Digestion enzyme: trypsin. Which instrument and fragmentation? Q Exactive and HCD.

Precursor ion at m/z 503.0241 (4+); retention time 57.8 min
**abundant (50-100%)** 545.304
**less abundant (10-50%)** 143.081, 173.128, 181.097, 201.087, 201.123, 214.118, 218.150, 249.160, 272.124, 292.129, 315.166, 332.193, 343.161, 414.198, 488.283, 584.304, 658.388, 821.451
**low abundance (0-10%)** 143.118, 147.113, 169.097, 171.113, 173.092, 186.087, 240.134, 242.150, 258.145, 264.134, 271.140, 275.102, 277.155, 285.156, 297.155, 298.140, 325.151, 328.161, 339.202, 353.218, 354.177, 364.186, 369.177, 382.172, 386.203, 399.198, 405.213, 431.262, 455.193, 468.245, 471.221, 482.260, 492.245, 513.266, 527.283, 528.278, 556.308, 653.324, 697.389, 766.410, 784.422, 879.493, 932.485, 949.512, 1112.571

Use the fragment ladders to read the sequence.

The precursor ion (m/z 503.0241, charge 4+) has a neutral mass of 2008.067 Da.

y series, read from the C-terminus, starting from water plus a proton (19.018):
y1 147.113: +128.095 = K
y2 218.150: +71.037 = A
y3 332.193: +114.043 = N
y4 431.262: +99.069 = V
y5 488.283: +57.021 = G
y6 545.304: +57.021 = G
y7 658.388: +113.084 = L/I
y8 821.451: +163.063 = Y
y9 949.512: +128.061 = Q
y10 1112.571: +163.059 = Y
Last y ion to whole peptide (MH+): 896.50 = a gap of unknown composition

b series from the N-terminal end, starting value H+ (1.007):
b2 143.081: +142.074 = maybe A + A
b3 214.118: +71.037 = A
b4 343.161: +129.043 = E
b5 414.198: +71.037 = A
b6 527.283: +113.085 = L/I
b7 584.304: +57.021 = G
b8 697.389: +113.085 = L/I
b9 784.422: +87.033 = S

b 784.422 plus y 1112.571 differs from the neutral mass plus two protons by 113.09 = L/I

Sequence with mass gaps: [142.074 Da]AEALGLSLYQYLGGVNAK. Each L may be isoleucine.

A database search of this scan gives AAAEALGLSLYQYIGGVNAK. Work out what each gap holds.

142.074: AA, 142.074 by calculation
Peptide mass: 2008.063 Da (calculated).

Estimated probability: 99%
Labelled peaks:
- b2, 143.08
- int LG-CO, 143.12
- y1, 147.11
- int LG, 171.11
- int AE-CO, 173.09
- int NA, 186.09
- int AE, 201.09
- y2-NH3, 201.12
- b3, 214.12
- y2, 218.15
- int GLS-H2O, 240.13
- int ALG, 242.15
- int LY-CO, 249.16
- int GLS, 258.15
- int YQ-CO, 264.13
- int GVN, 271.14
- int AAE, 272.12
- int LY, 277.16
- int VNA, 285.16
- int YQ, 292.13
- y3-NH3, 315.17
- b4-H2O, 325.15
- int GGVN, 328.16
- y3, 332.19
- b4, 343.16
- int SLY, 364.19
- a5, 386.20
- int LYQ, 405.21
- b5, 414.20
- y4, 431.26
- int YQY, 455.19
- y5, 488.28
- int SLYQ, 492.25
- b6, 527.28
- y6-NH3, 528.28
- y6, 545.30
- a7, 556.31
- b7, 584.30
- y7, 658.39
- b8, 697.39
- b9-H2O, 766.41
- b9, 784.42
- y8, 821.45
- b10-H2O, 879.49
- y9-NH3, 932.49
- y9, 949.51
- y10, 1112.57